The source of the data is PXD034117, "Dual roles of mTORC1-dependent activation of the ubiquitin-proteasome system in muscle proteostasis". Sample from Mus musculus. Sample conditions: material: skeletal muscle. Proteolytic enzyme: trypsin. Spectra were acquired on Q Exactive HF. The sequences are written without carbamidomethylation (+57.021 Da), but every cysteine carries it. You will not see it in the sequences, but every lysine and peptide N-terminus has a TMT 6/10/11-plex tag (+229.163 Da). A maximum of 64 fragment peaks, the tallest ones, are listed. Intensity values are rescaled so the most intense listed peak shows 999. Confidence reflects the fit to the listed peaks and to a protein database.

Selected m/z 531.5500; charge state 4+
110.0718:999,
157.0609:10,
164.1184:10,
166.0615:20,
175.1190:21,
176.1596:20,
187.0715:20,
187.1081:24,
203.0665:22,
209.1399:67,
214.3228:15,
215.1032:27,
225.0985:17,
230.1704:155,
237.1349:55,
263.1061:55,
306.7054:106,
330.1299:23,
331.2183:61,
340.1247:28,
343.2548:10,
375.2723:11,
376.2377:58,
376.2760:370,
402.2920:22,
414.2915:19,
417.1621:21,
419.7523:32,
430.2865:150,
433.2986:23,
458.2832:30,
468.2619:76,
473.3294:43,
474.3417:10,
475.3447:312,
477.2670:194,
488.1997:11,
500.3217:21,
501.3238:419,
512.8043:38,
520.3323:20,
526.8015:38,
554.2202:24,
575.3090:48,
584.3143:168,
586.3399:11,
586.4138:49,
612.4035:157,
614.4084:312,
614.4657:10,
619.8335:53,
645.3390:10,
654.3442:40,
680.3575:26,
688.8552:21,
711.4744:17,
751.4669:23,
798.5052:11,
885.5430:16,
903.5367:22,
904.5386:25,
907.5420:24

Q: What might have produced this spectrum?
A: TVAIHSDVDASSVHVK
Match probability: 90%
Runners-up: none

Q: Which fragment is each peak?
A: 110.0718 is Imm-H, 187.0715 is DA internal, 187.1081 is SV internal, 203.0665 is SD internal, 209.1399 is VH-CO internal, 215.1032 is DV internal, 225.0985 is HS internal, 230.1704 is intact tag, 237.1349 is VH internal, 306.7054 is y3²⁺, 330.1299 is DVD internal, 331.2183 is b1, 340.1247 is HSD internal, 376.2377 is b5²⁺, 376.2760 is y1, 402.2920 is a2, 417.1621 is SDVD internal, 419.7523 is b6²⁺, 430.2865 is b2, 468.2619 is b7-H2O²⁺, 473.3294 is a3, 475.3447 is y2, 477.2670 is b7²⁺, 501.3238 is b3, 526.8015 is b8²⁺, 575.3090 is b9-H2O²⁺, 584.3143 is b9²⁺, 586.4138 is a4, 612.4035 is y3, 614.4084 is b4, 619.8335 is b10²⁺, 654.3442 is b11-H2O²⁺, 711.4744 is y4, 751.4669 is b5, 798.5052 is y5, 885.5430 is y6

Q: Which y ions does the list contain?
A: y1, y2, y3, y4, y5 and y6.